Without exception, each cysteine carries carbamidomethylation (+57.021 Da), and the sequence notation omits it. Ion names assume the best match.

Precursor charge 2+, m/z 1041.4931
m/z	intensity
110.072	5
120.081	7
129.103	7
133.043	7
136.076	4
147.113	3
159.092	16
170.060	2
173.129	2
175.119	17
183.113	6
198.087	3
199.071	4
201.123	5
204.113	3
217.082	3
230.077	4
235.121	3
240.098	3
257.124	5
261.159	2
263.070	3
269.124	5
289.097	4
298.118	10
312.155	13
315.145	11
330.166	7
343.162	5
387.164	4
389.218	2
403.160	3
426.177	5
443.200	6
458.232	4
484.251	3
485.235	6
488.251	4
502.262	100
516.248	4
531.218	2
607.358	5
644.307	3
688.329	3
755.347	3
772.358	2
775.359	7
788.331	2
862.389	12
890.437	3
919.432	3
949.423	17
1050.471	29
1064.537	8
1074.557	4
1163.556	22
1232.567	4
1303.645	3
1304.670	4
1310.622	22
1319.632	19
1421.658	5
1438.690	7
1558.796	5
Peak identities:
175.119  y1
502.262  y4
688.329  y6
775.359  y7
862.389  y8
949.423  y9
1050.471  y10
1163.556  y11
1310.622  y12
1438.690  y13
201.123  b2
330.166  b3
516.248  b4
644.307  b5
772.358  b6
919.432  b7
484.251  y4-18
485.235  y4-17
1421.658  y13-17
183.113  b2-18
312.155  b3-18
173.129  a2
488.251  a4
199.071  SE-18 internal
217.082  SE internal
257.124  QQ internal
261.159  FL internal
315.145  WQ internal
389.218  QFL internal
403.160  SEW internal
531.218  SEWQ internal
120.081  imm(F)
159.092  imm(W)
Best hit: LSEWQQFLTSSSADPTER [99%]
Modified residues: none; Molecular formula: C90H136N24O33; Calculated mass: 2080.9702 Da; Backbone bonds with an ion: 13 of 17; Protein: SFRICE_002994 (SFRICE_002994, A0A2H1VNV3); Organism: Spodoptera frugiperda; Order taken from the database: L1-S2, A13-D14, P15-E17

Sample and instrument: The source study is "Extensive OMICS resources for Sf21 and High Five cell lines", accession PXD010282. The study covers Spodoptera frugiperda and Trichoplusia ni. Conditions of this sample: strain: Sf21; material: cells; extract: tryptic peptides, high pH reversed-phase prefractionated; method: MaxQuant Andromeda peak list, HCD FTMS. Digestion enzyme: trypsin. The peak lists were processed by MaxQuant, which moves fragments of known charge to their 1+ m/z.